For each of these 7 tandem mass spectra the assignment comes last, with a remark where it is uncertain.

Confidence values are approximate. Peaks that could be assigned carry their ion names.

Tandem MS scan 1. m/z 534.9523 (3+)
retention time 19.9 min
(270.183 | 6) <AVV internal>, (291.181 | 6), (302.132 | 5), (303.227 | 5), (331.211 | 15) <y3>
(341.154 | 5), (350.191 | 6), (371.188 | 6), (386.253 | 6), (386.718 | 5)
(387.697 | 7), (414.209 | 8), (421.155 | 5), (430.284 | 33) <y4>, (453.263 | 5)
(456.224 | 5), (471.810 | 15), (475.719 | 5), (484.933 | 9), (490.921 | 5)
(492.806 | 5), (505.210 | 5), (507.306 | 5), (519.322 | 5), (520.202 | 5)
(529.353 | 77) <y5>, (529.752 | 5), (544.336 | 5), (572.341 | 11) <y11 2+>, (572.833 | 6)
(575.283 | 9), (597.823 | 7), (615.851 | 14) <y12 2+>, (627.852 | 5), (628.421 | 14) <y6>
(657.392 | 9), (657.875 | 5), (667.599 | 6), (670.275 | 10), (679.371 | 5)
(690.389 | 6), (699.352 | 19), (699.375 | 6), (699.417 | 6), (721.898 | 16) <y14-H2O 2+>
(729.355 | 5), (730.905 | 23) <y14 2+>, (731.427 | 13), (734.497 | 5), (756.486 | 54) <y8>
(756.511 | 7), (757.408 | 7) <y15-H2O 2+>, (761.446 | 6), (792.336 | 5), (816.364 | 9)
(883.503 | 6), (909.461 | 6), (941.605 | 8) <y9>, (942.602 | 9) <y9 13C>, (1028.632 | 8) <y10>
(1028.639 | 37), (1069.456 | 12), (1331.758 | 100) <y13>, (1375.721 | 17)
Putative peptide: AAETSDSK[Carbamidomethyl]GAVVVGVR, fair, 75%

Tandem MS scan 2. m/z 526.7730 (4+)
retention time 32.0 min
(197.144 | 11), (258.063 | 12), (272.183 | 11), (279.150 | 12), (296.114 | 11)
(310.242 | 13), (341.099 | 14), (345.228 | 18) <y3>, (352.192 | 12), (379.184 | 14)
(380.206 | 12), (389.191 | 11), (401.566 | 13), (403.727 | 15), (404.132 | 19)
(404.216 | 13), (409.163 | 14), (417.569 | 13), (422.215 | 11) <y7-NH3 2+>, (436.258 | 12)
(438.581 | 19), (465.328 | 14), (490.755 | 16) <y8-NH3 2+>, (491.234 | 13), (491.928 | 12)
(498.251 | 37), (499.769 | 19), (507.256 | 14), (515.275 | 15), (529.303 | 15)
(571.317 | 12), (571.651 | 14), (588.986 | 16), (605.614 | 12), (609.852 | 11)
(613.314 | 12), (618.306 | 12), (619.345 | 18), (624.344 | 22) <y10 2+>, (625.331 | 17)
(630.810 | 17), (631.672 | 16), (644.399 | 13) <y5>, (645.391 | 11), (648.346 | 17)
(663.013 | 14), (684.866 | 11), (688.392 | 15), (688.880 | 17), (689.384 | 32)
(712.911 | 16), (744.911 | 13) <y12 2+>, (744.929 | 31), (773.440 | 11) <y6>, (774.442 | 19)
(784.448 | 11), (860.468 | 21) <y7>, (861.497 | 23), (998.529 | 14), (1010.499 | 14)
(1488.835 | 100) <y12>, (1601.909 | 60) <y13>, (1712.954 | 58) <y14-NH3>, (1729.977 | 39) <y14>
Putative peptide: VDC[Carbamidomethyl]QLLQHLHSENK[Carbamidomethyl]LGR, tentative, 40%

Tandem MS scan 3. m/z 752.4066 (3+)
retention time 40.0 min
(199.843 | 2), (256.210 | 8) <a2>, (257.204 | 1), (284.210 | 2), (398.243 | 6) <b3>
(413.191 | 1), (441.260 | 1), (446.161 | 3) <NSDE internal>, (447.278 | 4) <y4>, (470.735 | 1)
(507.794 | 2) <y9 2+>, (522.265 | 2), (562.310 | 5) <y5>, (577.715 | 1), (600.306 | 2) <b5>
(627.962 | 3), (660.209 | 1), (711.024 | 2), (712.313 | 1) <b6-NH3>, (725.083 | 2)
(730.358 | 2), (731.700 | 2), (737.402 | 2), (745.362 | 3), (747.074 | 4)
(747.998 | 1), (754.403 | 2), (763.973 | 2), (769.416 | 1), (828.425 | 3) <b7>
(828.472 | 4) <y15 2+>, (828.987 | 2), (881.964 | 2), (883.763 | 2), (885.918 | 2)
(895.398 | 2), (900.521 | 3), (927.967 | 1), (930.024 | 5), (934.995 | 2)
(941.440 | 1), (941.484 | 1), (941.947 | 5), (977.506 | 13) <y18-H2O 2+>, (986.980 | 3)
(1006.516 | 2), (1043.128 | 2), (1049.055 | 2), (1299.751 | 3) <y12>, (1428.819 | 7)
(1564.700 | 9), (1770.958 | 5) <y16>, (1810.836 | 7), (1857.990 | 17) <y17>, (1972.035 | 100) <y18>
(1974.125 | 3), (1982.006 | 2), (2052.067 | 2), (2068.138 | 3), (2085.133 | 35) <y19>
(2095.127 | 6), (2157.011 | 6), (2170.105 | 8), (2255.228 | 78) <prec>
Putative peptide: [Carbamidomethyl]-IINSDEVQSVVNPIKDGSKR, speculative, 35%

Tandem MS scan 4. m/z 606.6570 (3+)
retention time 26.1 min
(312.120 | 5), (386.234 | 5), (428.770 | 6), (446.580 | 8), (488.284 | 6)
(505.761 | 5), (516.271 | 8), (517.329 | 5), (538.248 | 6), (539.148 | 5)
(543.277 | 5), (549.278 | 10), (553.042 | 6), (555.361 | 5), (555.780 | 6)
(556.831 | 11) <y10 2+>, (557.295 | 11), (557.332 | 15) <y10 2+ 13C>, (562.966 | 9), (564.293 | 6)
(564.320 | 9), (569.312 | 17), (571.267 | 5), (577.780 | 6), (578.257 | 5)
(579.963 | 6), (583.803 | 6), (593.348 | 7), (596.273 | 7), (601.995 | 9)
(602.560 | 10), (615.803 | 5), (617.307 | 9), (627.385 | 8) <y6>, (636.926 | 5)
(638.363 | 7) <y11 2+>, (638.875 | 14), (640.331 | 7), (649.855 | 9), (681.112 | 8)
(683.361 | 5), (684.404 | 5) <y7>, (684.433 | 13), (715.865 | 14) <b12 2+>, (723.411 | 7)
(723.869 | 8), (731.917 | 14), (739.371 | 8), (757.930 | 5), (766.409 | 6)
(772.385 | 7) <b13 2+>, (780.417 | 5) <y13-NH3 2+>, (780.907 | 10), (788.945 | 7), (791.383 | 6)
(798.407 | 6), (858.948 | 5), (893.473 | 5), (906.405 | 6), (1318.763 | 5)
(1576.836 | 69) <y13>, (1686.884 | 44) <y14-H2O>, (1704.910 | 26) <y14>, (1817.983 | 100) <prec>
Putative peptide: IQDWYDKK[Carbamidomethyl]GPAAIQK, speculative, 30%; else IQDWYDK[Carbamidomethyl]KGPAAIQK, speculative, 30%; else IQDWYD[Carbamidomethyl]KKGPAAIQK, speculative, 10%
The doubt is over which residue is modified.

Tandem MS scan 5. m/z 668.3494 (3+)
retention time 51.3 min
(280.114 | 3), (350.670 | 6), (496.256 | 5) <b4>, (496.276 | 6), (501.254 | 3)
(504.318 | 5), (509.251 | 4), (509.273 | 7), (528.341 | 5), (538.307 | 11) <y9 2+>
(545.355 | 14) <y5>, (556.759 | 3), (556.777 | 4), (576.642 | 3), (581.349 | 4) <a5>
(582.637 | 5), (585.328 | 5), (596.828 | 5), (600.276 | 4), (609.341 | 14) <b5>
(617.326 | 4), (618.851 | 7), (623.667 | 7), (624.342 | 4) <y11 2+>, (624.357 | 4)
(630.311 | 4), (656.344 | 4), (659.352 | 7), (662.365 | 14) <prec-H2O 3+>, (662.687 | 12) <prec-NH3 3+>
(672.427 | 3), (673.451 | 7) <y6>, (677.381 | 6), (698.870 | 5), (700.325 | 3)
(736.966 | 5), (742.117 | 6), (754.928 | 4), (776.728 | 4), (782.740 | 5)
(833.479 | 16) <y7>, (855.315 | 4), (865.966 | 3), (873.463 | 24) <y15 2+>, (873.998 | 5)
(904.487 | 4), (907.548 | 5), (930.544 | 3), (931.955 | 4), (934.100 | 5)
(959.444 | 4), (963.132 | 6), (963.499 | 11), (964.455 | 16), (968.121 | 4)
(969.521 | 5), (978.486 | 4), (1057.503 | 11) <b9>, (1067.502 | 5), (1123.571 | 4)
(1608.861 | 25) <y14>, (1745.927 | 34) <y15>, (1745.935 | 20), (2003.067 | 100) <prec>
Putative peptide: [Carbamidomethyl]-SLHTLFGDELC[Carbamidomethyl]KVASLR, speculative, 35%

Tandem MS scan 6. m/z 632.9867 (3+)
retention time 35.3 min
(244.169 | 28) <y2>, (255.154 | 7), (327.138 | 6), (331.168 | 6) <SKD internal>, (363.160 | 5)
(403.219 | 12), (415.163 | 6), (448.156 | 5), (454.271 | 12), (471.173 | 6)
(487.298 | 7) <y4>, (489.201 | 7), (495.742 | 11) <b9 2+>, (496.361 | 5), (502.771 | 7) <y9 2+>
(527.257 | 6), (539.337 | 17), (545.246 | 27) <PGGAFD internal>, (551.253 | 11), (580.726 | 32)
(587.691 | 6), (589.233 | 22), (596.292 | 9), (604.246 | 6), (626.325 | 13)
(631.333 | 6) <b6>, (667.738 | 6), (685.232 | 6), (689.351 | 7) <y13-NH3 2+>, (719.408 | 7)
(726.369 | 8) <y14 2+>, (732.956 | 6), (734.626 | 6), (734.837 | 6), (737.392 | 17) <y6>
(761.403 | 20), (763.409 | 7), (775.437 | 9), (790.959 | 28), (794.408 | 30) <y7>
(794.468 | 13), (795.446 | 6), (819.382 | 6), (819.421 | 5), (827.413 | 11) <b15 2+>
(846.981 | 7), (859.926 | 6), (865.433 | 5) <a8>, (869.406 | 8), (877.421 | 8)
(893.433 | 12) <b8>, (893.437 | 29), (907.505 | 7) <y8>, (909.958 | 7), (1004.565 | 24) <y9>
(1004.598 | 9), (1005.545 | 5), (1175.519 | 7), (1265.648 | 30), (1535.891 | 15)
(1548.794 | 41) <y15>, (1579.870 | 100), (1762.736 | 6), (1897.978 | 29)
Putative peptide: [Carbamidomethyl]-KYPGGAFDPLGYSKDPK, speculative, 20%; else K[Carbamidomethyl]YPGGAFDPLGYSKDPK, speculative, 15%
The doubt is over which residue is modified.

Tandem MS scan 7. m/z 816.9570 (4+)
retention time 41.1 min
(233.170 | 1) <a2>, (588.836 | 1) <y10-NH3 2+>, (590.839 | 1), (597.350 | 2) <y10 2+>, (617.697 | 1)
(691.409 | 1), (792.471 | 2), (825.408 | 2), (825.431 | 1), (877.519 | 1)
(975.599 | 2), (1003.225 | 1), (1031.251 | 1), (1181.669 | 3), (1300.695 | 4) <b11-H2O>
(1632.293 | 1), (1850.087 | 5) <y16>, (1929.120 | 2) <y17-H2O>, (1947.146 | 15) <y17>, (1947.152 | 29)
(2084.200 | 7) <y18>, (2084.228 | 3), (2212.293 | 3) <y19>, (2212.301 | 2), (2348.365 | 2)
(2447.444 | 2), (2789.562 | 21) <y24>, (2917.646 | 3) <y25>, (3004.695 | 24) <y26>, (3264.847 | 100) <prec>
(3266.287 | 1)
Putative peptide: FISKPN[Deamidated]EVHKHPPAVYLLPPAREQLNLR, fair, 80%

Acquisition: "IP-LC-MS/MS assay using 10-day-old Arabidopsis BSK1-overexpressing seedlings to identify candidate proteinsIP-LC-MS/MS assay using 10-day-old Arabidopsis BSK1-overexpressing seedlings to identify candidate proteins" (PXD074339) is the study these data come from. Taxon: Arabidopsis thaliana. Sample details: material: seedlings; time: 10 days; extract: anti-GFP immunoprecipitation. Proteolysis was carried out with trypsin. Instrument: timsTOF Pro, CID.